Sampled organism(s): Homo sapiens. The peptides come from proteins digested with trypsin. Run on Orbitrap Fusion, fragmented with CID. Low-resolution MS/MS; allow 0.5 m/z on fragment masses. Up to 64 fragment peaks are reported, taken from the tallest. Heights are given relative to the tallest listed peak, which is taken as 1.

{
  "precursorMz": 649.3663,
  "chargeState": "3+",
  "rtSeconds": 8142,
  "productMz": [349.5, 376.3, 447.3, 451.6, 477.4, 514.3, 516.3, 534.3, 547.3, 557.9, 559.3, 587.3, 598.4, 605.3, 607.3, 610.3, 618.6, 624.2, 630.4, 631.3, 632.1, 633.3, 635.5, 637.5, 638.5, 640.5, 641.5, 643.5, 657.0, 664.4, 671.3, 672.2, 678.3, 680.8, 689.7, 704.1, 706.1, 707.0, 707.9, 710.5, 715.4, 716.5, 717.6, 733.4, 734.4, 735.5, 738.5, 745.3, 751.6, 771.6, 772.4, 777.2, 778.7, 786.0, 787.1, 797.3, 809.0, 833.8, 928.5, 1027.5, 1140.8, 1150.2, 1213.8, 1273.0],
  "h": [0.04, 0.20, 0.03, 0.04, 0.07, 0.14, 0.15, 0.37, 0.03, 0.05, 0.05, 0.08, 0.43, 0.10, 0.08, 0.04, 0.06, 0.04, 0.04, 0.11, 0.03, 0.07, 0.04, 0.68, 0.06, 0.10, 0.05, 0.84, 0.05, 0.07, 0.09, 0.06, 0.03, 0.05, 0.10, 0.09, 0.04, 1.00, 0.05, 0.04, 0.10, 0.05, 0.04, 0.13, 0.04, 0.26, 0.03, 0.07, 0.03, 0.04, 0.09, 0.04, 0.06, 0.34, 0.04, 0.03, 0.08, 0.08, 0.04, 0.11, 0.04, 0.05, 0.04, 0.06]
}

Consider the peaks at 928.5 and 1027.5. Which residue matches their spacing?
With a residue mass of 99.1, valine (V) matches the gap of 99.0.

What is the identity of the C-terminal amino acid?
Lysine (K)

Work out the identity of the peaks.
y1 = 376.3 | y2 = 477.4 | y3 = 534.3 | y4 = 605.3 | y5 = 733.4 | b4 = 710.5 | b6 = 928.5 | b7 = 1027.5 | b7++ = 514.3 | b8++ = 557.9 | b9 = 1213.8 | b9++ = 607.3 | b10++ = 671.3 | b11++ = 707.0 | b12++ = 735.5 | b13++ = 786.0 | y3-H2O = 516.3 | y4-H2O = 587.3 | y5-H2O = 715.4 | b9-H2O++ = 598.4 | prec-H2O+++ = 643.5 | y5 13C = 734.4

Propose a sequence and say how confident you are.
[TMT6plex]-GIYFSMVSVQAGTK[TMT6plex]
P(correct): 99%

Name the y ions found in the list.
y1, y2, y3, y4 and y5.

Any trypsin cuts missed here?
Count: 0.